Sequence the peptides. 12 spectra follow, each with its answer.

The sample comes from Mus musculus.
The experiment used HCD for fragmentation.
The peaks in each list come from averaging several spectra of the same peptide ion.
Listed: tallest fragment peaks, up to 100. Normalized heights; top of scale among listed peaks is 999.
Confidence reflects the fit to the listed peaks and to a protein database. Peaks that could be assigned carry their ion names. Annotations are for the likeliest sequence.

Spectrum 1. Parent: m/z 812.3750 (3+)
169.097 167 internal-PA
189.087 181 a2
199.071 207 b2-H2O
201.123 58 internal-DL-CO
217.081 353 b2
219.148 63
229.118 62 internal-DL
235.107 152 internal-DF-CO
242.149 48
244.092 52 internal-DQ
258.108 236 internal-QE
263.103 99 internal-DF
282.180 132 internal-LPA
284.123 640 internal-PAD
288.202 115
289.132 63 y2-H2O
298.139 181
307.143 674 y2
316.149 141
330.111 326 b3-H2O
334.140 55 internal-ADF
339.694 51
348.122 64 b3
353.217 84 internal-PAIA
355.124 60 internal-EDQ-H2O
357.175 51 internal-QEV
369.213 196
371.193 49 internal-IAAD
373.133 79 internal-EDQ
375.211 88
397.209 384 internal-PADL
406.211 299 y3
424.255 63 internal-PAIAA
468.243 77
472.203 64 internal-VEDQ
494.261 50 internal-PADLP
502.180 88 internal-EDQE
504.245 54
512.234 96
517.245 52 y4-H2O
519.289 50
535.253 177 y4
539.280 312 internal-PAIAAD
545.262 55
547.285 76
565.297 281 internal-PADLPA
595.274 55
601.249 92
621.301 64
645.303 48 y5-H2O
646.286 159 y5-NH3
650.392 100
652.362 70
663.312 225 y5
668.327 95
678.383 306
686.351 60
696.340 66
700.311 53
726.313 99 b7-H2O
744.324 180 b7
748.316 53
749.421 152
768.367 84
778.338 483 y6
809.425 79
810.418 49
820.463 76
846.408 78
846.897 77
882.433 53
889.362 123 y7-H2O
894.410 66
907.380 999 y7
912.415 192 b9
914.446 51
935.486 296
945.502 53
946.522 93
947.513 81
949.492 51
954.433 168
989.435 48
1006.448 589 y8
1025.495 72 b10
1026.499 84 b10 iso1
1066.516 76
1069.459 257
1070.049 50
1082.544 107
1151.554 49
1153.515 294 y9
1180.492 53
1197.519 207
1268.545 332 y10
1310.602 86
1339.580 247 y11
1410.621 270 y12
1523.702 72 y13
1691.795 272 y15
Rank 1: DTMPADLPAIAADFVEDQEVC[Carbamidomethyl]K - 99%
Protein's organism: Mus musculus

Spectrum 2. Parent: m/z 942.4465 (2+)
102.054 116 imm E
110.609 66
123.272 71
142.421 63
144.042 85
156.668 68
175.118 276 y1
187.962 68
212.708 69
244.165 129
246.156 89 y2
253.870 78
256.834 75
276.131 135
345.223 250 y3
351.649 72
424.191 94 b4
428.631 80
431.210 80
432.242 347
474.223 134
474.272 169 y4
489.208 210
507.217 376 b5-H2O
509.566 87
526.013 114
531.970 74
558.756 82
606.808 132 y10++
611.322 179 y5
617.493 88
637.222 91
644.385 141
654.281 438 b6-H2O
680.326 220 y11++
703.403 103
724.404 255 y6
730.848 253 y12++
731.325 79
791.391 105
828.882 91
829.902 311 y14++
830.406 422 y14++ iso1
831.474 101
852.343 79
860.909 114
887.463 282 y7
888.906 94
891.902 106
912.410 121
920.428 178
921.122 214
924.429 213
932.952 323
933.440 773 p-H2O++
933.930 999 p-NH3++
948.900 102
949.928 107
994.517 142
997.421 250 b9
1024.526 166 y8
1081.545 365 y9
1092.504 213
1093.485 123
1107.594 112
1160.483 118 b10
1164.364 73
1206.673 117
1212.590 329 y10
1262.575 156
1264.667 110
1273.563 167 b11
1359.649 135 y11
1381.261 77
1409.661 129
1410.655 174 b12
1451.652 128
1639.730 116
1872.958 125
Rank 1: E[Glu->pyro-Glu]NPTTFMGHYLHEVAR - 99%
Protein's organism: Mus musculus

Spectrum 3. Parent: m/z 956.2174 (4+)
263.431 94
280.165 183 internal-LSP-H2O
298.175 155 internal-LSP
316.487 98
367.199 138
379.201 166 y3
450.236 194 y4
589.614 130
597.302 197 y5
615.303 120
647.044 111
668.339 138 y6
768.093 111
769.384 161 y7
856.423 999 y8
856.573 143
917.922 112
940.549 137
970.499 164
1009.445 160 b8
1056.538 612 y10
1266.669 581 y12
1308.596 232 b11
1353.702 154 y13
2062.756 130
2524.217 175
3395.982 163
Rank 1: FATNFYQHLADSKNDNDNIFLSPLSISTAFAMTK - 90%
Protein's organism: Mus musculus

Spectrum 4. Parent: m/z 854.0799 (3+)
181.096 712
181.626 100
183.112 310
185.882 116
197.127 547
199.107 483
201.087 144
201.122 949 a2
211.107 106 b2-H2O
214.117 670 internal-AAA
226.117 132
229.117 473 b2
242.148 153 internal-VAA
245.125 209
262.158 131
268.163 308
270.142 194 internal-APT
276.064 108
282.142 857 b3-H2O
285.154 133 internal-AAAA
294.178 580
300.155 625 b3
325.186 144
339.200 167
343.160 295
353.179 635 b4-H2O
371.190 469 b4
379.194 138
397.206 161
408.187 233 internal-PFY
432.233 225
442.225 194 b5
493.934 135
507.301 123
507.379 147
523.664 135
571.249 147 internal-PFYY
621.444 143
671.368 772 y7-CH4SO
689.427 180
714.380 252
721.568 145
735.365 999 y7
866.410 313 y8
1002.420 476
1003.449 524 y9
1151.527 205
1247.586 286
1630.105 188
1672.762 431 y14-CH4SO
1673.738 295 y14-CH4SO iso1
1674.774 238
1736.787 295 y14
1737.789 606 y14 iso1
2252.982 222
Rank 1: EVAAAAPTLPFYYYHMPSM[Oxidation]TGVK - 90%
Protein's organism: Mus musculus

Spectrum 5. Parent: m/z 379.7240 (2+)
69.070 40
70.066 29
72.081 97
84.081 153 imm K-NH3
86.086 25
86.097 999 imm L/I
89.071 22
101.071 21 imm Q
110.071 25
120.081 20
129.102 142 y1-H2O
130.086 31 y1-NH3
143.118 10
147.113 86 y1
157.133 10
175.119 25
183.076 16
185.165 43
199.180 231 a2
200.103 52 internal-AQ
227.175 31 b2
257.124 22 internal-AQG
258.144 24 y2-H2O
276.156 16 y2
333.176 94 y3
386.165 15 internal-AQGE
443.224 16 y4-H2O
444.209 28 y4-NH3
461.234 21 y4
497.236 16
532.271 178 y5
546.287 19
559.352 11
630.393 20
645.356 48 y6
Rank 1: IIAQGEK - 99%
Protein's organism: Mus musculus

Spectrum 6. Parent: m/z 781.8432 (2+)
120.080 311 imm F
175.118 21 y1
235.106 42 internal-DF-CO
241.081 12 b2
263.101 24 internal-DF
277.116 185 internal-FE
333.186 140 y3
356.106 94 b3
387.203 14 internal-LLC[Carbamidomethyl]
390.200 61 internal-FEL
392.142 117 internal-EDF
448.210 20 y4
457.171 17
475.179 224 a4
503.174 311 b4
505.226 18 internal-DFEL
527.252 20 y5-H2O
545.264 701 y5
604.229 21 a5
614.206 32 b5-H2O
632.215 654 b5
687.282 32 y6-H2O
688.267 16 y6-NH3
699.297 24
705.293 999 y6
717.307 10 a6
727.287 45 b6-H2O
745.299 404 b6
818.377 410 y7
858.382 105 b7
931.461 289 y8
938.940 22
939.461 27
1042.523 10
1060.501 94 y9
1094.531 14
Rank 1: Q[Gln->pyro-Glu]EDFELLC[Carbamidomethyl]PDGTR - 99%
Protein's organism: Mus musculus

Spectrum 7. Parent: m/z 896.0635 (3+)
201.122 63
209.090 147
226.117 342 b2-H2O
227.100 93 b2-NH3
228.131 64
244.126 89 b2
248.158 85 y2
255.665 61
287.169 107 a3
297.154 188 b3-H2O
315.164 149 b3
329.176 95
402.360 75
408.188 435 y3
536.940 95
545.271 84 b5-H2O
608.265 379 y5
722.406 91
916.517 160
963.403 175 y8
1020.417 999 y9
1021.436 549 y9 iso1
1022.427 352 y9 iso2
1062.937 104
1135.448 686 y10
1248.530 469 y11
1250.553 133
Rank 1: DKATFGC[Carbamidomethyl]HETYKLDGPEEAEC[Carbamidomethyl]TK - 90%
Protein's organism: Mus musculus

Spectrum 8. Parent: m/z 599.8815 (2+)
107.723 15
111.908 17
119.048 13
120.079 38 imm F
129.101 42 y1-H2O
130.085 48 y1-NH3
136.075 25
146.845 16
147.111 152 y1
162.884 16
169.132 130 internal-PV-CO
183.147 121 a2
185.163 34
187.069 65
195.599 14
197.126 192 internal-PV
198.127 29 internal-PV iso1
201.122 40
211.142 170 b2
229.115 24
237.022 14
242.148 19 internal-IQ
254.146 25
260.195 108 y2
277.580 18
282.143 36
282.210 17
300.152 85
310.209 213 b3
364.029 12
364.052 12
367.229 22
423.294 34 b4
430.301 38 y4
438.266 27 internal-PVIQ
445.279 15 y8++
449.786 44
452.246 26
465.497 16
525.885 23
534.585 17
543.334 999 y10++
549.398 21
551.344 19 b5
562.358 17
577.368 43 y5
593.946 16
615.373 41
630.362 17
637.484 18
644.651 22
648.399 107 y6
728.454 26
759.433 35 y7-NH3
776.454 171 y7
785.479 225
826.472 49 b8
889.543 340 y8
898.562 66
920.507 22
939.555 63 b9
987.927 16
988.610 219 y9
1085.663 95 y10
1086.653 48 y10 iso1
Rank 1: IPVIQAFGILK - 99%
Protein's organism: Mus musculus

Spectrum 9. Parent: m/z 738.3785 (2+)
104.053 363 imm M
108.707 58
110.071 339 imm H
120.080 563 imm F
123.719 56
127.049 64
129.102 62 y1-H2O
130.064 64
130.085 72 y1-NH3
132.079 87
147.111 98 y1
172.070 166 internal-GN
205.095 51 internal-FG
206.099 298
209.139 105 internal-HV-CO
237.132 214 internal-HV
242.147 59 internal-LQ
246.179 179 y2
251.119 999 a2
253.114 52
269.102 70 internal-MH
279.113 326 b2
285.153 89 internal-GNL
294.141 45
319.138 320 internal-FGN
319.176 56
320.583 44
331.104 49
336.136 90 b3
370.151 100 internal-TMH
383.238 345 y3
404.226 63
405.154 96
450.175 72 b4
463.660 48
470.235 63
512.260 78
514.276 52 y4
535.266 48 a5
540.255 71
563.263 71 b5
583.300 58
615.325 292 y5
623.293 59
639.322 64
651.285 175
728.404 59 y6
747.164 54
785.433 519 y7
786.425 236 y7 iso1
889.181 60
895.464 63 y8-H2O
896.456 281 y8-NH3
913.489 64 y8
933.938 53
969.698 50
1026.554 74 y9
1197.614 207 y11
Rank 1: MFGNLQGLTMHVK - 99%
Protein's organism: Mus musculus

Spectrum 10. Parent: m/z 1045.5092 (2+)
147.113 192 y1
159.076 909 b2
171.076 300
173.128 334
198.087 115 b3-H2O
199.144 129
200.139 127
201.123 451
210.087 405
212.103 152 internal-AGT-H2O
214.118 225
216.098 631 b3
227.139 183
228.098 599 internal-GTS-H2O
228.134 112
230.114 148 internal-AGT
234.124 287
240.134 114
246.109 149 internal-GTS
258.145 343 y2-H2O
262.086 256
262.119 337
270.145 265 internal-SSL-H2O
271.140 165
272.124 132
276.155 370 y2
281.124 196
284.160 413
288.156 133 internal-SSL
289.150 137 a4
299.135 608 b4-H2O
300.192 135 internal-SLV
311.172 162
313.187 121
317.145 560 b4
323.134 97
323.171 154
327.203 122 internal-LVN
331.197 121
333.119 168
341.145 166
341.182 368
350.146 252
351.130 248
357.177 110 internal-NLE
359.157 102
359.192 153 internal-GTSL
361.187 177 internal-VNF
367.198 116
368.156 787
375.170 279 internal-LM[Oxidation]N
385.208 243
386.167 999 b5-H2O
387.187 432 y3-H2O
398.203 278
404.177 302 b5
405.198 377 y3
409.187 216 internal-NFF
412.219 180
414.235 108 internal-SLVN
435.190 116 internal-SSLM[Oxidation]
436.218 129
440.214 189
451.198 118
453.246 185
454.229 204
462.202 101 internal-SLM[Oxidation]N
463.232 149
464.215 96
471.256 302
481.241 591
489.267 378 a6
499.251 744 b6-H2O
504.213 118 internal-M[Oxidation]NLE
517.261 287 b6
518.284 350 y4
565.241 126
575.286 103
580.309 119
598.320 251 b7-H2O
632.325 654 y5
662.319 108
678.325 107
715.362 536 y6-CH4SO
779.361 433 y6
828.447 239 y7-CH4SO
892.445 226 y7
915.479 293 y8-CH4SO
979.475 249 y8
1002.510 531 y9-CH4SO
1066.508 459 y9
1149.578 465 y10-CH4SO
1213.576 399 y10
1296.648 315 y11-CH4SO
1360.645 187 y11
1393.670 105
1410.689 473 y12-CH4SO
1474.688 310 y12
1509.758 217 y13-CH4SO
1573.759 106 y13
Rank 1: SAGTSLVNFFSSLM[Oxidation]NLEEK - 99%
Protein's organism: Mus musculus

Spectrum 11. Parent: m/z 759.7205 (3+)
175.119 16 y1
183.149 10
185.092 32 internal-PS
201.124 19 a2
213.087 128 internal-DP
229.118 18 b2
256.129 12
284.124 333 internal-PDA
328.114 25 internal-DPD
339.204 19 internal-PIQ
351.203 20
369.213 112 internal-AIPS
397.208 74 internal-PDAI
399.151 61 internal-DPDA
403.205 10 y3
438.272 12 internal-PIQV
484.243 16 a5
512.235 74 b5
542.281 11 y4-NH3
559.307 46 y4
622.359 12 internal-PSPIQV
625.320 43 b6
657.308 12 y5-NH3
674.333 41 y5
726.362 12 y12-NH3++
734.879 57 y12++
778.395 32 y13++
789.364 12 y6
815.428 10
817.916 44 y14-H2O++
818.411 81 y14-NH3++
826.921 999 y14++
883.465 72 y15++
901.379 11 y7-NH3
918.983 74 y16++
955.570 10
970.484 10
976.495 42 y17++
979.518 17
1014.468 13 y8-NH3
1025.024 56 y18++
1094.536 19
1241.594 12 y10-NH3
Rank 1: IDPDAIPSPIQVIEDDRNNR - 99%

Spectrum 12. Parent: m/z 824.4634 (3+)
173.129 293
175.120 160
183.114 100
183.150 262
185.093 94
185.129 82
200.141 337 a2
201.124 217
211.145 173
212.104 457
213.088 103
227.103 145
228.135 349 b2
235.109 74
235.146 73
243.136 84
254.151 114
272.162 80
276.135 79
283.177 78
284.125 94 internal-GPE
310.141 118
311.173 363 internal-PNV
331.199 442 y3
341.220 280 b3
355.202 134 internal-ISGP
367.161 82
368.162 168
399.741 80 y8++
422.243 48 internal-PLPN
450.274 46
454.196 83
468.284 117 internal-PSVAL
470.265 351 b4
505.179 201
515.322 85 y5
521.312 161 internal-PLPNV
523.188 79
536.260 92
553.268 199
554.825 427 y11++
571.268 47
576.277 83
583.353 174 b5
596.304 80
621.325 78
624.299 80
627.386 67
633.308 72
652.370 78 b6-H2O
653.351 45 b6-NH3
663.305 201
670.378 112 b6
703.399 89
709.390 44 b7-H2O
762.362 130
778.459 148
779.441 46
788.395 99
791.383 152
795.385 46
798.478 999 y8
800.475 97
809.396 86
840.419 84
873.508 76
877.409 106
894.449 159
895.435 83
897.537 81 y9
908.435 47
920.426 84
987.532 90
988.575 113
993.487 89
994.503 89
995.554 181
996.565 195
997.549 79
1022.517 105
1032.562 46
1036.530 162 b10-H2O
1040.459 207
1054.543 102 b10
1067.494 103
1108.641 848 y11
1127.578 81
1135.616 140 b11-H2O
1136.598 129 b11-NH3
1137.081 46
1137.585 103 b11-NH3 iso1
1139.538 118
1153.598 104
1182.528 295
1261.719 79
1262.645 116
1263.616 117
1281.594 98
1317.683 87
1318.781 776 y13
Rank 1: NLLEISGPETVPLPNVPSVALPSK - 99%
Protein's organism: Mus musculus